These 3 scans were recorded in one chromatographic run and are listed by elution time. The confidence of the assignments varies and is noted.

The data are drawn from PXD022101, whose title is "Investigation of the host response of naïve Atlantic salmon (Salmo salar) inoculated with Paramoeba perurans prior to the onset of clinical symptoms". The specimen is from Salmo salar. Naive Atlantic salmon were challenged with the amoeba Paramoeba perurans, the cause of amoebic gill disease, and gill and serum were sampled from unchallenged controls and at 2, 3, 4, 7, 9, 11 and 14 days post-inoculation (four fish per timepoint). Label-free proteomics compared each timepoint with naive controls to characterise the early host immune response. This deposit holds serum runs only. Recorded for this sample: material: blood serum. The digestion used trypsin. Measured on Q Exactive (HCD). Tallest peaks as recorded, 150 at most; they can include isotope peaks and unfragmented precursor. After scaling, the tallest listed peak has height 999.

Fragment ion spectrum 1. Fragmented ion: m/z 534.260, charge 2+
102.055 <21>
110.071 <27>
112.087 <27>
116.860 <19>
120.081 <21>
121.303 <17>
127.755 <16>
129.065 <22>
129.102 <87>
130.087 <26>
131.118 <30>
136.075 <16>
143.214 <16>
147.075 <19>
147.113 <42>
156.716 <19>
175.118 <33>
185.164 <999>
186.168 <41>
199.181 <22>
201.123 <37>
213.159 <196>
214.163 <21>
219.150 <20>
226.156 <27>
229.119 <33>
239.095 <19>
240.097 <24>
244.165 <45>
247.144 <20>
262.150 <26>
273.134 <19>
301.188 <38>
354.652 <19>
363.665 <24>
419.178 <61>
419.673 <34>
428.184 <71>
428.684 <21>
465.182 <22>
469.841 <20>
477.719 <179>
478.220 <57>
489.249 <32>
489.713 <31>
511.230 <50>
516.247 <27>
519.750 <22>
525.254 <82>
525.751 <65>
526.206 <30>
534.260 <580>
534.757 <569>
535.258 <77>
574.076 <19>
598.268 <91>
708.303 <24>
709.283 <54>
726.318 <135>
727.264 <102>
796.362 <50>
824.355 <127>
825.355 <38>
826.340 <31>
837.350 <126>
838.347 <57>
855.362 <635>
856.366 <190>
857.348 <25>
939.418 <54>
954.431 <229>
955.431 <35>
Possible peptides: not identified
Measured neutral mass: 1066.505 Da

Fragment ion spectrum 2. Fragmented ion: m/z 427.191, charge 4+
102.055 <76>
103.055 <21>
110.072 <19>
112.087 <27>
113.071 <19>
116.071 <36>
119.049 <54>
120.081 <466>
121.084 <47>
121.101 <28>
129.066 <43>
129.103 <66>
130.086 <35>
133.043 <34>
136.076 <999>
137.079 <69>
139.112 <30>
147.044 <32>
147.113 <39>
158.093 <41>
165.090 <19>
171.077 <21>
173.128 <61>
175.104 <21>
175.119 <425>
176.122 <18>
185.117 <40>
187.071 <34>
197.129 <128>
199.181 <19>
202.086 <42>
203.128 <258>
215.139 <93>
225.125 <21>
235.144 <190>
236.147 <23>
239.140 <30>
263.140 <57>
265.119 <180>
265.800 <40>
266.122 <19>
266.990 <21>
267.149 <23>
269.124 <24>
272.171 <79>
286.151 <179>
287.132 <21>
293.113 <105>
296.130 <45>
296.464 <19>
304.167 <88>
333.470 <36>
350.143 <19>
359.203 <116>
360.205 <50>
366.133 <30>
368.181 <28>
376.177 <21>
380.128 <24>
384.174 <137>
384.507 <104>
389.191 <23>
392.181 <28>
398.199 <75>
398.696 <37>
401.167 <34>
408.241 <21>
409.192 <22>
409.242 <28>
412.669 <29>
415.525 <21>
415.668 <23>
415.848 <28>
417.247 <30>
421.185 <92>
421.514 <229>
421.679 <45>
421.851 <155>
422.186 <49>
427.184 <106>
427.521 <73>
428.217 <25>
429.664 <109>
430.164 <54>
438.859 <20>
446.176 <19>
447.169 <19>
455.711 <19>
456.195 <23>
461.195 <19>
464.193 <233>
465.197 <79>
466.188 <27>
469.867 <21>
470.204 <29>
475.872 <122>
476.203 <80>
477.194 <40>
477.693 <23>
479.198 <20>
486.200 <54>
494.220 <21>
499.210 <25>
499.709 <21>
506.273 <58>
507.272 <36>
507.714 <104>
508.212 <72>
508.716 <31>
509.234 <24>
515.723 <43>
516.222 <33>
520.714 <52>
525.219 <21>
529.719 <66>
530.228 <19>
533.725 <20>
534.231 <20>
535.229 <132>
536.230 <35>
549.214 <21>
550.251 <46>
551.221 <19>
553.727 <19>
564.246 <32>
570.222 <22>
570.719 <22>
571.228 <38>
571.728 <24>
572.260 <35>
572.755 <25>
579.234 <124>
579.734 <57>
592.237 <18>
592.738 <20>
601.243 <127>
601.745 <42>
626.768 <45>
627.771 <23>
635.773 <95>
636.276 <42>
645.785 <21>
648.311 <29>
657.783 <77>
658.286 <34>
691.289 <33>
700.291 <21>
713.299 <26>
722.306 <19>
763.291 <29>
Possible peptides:
- VYEIGEEVTLAC[Carbamidomethyl]ER plus a calcium ion in place of two protons (+37.947 Da), site not determined | strong
Protein: Beta-2-glycoprotein 1 (LOC106585643, A0A1S3PIP9)
Position in protein: 42-55
Organism: Salmo salar
Measured neutral mass: 1704.735 Da
Fragment annotation: 175.119 is y1+; 304.167 is y2+; 464.193 is y3+; 535.229 is y4+; 648.311 is y5+; 601.243 is y10++; 657.783 is y11++; 722.306 is y12++; 263.140 is b2+; 392.181 is b3+; 158.093 is y1-NH3+; 286.151 is y2-H2O+; 287.132 is y2-NH3+; 446.176 is y3-H2O+; 447.169 is y3-NH3+; 592.237 is y10-H2O++; 592.738 is y10-NH3++; 713.299 is y12-H2O++; 235.144 is a2+; 102.055 is immonium E; 112.087 is immonium R-NH3; 133.043 is immonium C(cam); 136.076 is immonium Y; 137.079 is immonium Y 13C; 176.122 is y1+ 13C; 236.147 is a2+ 13C; 465.197 is y3+ 13C; 536.230 is y4+ 13C; 601.745 is y10++ 13C; 658.286 is y11++ 13C

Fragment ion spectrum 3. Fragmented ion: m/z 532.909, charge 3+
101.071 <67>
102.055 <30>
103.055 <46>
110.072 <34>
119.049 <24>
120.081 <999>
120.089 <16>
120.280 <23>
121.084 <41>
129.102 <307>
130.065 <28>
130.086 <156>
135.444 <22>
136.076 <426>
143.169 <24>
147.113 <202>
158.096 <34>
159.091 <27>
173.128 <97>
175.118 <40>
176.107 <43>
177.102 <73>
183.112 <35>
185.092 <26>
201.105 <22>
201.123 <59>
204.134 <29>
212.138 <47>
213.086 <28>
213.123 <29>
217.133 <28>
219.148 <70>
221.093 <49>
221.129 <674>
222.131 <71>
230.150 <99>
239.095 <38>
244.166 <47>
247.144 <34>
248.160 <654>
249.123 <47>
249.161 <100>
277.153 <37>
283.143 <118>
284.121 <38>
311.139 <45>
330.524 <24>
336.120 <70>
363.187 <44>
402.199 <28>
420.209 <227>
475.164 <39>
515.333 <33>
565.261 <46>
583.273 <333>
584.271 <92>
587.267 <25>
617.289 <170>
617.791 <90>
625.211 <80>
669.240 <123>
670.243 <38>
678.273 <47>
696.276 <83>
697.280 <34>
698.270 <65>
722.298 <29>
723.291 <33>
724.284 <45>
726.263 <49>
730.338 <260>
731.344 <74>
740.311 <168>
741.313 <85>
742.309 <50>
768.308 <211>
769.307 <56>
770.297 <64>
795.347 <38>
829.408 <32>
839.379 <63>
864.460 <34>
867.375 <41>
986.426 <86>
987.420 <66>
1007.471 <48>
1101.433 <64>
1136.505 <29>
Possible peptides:
- TFDPEGVVFYGDTK + a sodium ion in place of a proton (+21.982 Da) (site open) | strong
Protein: Sex hormone-binding globulin (shbg, A0A1S3N6W1)
Position in protein: 76-89
Organism: Salmo salar
Measured neutral mass: 1595.705 Da
Fragment annotation: 147.113 is y1+; 248.160 is y2+; 363.187 is y3+; 420.209 is y4+; 583.273 is y5+; 730.338 is y6+; 829.408 is y7+; 1136.505 is y10+; 617.289 is y11++; 249.123 is b2+; 669.240 is b6+; 768.308 is b7+; 867.375 is b8+; 129.102 is y1-H2O+; 130.086 is y1-NH3+; 230.150 is y2-H2O+; 402.199 is y4-H2O+; 565.261 is y5-H2O+; 221.129 is a2+; 185.092 is int DP-CO; 213.086 is int DP; 219.148 is int VF-CO; 221.093 is int YG; 247.144 is int VF; 283.143 is int FY-CO; 311.139 is int FY; 336.120 is int YGD; 120.081 is immonium F; 136.076 is immonium Y; 121.084 is immonium F 13C; 222.131 is a2+ 13C; 249.161 is y2+ 13C; 584.271 is y5+ 13C; 617.791 is y11++ 13C; 670.243 is b6+ 13C; 731.344 is y6+ 13C; 769.307 is b7+ 13C